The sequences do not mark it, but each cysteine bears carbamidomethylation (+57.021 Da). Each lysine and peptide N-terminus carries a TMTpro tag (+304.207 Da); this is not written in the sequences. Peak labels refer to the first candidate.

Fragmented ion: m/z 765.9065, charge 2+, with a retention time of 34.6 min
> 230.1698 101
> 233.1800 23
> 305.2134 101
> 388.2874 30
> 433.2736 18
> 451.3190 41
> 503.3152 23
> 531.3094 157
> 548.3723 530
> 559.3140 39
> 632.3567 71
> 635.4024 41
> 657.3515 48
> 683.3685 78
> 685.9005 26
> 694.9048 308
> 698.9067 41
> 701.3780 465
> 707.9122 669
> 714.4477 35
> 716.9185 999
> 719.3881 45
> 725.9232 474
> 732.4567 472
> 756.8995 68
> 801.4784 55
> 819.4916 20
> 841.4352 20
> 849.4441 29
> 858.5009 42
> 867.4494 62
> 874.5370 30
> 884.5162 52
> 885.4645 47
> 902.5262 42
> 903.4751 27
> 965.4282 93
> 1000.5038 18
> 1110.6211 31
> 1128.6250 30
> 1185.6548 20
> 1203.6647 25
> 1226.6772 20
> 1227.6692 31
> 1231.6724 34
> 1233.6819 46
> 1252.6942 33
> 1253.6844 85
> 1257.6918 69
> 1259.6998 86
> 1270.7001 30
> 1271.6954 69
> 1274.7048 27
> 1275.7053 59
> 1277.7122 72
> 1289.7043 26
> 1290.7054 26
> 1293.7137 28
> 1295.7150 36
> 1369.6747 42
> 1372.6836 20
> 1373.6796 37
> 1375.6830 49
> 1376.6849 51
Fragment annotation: y1+ +K 451.3190 | y2+ +P 548.3723 | b4+ 719.3881 | y4-H3PO4+ 714.4477 | b4-H2O+ 701.3780 | b6-H3PO4+ 885.4645 | b6-H2O+ 965.4282 | parent-H3PO4++ 716.9185 | parent-H2O++ 756.8995 | cleaved tag 305.2134
Best candidate: ADLDS(+79.97)PPK, probability 0.90
Mods: phosphorylation on S5
Elemental formula: C52[13C]14H110N11[15N]4O23P
Theoretical neutral mass: 1529.7988 Da
Error: -0.2 ppm
Share of listed intensity explained: 37%
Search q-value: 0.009
Taxon: Homo sapiens
Neutral mass: 1529.798 Da
Residues whose order the peaks leave open: A1-D4, S5-P6

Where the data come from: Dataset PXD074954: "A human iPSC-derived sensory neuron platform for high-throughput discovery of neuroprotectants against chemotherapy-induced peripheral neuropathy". Species of origin: Homo sapiens. Sample conditions: run type: fraction series; extract: Fe-NTA phosphopeptide enrichment; fraction: 4. The digesting enzyme was trypsin. Spectra from Orbitrap Ascend, fragmentation method HCD.